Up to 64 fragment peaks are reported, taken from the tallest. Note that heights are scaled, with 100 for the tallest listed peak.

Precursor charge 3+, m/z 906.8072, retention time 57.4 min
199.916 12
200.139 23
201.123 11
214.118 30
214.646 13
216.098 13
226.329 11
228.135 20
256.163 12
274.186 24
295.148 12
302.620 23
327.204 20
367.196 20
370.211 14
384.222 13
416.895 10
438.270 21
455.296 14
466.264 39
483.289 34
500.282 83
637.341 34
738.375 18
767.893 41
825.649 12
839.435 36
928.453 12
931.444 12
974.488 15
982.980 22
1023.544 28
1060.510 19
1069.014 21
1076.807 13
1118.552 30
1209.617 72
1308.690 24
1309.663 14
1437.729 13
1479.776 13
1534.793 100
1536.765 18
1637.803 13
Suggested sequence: GVVNIVTASQNTPEVGEAITTHPEVR
Confidence: very high
Modifications: none
Chemical formula: C116H192N34O41
Error: +0.5 ppm
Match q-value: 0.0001
Protein's organism: Aspergillus brasiliensis
Assigned peaks: 1534.793 y_14; 500.282 y_4; 1209.617 y_11; 767.893 y_14²⁺; 466.264 b_5-NH3; 839.435 y_7; 637.341 y_5; 483.289 b_5; 1118.552 y_21²⁺; 214.118 VN internal; 1023.544 y_9; 1308.690 y_12; 274.186 y_2; 200.139 NI-CO internal; 982.980 y_18²⁺; 1069.014 y_20²⁺; 327.204 VNI internal; 228.135 NI internal; 1060.510 y_20-NH3²⁺; 738.375 y_6; 974.488 y_18-NH3²⁺; 370.211 b_4; 455.296 a_5; 216.098 SQ internal; 1437.729 y_13; 256.163 b_3; 201.123 VT internal

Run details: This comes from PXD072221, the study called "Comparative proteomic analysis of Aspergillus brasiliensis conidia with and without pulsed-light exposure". The sample was taken from Aspergillus brasiliensis CBS 101740. Sample details: strain: CBS 101740; material: conidia; treatment: untreated control; dose: 0 J/cm2. Protease for the digest: trypsin. Instrument: Q Exactive HF.